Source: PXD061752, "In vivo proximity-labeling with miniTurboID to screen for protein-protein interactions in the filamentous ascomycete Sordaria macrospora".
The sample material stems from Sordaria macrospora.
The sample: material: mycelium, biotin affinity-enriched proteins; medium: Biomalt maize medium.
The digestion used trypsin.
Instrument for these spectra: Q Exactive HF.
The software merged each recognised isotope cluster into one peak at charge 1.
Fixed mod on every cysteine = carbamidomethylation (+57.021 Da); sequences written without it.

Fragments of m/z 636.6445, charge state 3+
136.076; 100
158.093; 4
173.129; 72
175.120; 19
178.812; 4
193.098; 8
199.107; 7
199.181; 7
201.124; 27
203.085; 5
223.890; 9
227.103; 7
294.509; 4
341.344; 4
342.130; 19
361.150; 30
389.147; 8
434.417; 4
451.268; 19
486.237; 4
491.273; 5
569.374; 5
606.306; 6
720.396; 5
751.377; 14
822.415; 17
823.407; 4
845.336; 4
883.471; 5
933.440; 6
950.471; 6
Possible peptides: {"TVMATPEDLQANADYIR": 0.90}
Molecular formula: C81H130N22O29S; Explained intensity: 75%; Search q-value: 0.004; Protein: Biotin carboxylase (SMACR_09567, A0A8S8ZG96); Protein positions: 88-104; Taxon: Sordaria macrospora; Measured neutral mass: 1906.912 Da; Specificity: one end was not made by the enzyme; Stretches of unproven order: T1-V2, M3-L9, N12-D14, Y15-I16
Identified fragments:
| m/z | ion |
|---|---|
| 175.12 | y1 |
| 451.27 | y3 |
| 751.38 | y6 |
| 822.42 | y7 |
| 950.47 | y8 |
| 201.12 | b2 |
| 158.09 | y1-NH3 |
| 933.44 | y8-NH3 |
| 486.24 | b5-H2O |
| 173.13 | a2 |
| 199.11 | internal TP |
| 203.09 | internal MA |
| 227.10 | internal PE |
| 342.13 | internal PED |
| 136.08 | Imm-Y |